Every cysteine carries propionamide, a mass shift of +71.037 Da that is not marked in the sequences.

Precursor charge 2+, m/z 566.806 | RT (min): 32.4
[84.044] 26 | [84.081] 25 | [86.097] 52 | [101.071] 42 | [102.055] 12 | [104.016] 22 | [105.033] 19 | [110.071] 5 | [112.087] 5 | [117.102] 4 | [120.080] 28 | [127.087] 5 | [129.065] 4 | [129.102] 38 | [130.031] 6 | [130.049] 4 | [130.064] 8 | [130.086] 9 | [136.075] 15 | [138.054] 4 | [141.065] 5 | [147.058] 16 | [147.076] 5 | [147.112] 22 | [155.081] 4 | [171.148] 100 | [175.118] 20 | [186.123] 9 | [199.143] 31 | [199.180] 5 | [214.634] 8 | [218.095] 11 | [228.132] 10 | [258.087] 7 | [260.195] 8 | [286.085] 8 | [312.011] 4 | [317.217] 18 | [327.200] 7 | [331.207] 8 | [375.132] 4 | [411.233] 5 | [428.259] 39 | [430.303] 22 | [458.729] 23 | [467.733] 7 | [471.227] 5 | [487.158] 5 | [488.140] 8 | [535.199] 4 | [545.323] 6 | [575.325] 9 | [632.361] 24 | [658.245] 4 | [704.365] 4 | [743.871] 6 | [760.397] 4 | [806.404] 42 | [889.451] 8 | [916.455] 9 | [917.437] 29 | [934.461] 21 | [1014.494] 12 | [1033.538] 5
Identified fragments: 147.112 y1+, 260.195 y2+, 317.217 y3+, 430.303 y4+, 545.323 y5+, 632.361 y6+, 806.404 y7+, 934.461 y8+, 467.733 y8++, 1033.538 y9+, 199.143 b2+, 327.200 b3+, 129.102 y1-H2O+, 130.086 y1-NH3+, 916.455 y8-H2O+, 917.437 y8-NH3+, 458.729 y8-H2O++, 171.148 a2+, 228.132 int(VQ), 84.044 Imm-Q-NH3, 84.081 Imm-K-NH3, 86.097 Imm-L/I, 101.071 Imm-Q
Proposed peptides:
* VVQCSDLGLK 99%
Mods: only the fixed ones; Theoretical neutral mass: 1131.5958 Da; Residues the ladder does not order: none

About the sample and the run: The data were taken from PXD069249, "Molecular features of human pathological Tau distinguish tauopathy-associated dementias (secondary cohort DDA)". The sample material stems from Homo sapiens. Recorded for this sample: material: brain tissue, Brodmann area 39; extract: sarkosyl-insoluble fraction; clinical group: Pick's disease. Enzyme: trypsin. Peptides were fragmented with HCD and the spectra were recorded on Q Exactive HF.